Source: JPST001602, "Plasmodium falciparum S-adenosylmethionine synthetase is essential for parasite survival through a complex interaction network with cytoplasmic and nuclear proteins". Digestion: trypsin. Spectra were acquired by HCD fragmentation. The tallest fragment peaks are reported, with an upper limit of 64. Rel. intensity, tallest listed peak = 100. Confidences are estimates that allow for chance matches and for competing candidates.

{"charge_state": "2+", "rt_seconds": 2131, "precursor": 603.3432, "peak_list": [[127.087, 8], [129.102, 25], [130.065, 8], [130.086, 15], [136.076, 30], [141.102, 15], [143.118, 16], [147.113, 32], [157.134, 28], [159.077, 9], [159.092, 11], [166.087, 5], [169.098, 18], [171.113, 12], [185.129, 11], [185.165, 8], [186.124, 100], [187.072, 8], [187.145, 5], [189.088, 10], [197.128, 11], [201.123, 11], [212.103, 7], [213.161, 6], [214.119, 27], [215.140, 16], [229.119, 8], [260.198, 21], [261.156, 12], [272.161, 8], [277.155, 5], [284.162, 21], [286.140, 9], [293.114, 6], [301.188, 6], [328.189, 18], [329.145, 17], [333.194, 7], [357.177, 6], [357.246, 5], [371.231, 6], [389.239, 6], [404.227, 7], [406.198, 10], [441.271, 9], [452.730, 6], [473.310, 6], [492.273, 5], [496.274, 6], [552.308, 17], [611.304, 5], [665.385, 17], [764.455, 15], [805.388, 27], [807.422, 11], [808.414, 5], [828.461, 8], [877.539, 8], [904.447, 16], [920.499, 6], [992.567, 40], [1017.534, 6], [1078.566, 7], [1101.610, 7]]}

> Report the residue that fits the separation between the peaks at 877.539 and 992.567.
Difference 115.028, in line with aspartate (D) (residue mass 115.027).

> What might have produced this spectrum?
NVDLVLYELK
Estimated probability: 0.99

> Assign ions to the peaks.
  147.113 y1 +K
  260.198 y2 +L
  389.239 y3 +E
  552.308 y4 +Y
  665.385 y5 +L
  333.194 y5(2+)
  764.455 y6 +V
  877.539 y7 +L
  992.567 y8 +D
  214.119 b2 +NV
  329.145 b3 +D
  129.102 y1-H2O
  130.086 y1-NH3
  371.231 y3-H2O
  186.124 a2
  185.165 int(LV-CO)
  201.123 int(DL-CO)
  213.161 int(LV)
  229.119 int(DL)
  277.155 int(LY)
  293.114 int(YE)
  328.189 int(VDL)
  406.198 int(LYE)
  441.271 int(DLVL)
  136.076 immonium Y
Further peaks fit a co-eluting peptide: VADALTNAVAHVDDM[+15.9949]PNALSALSDLHAHK [z=5] - b2 171.113, b3 286.140, b4 357.177, y8 920.499, y10 1078.566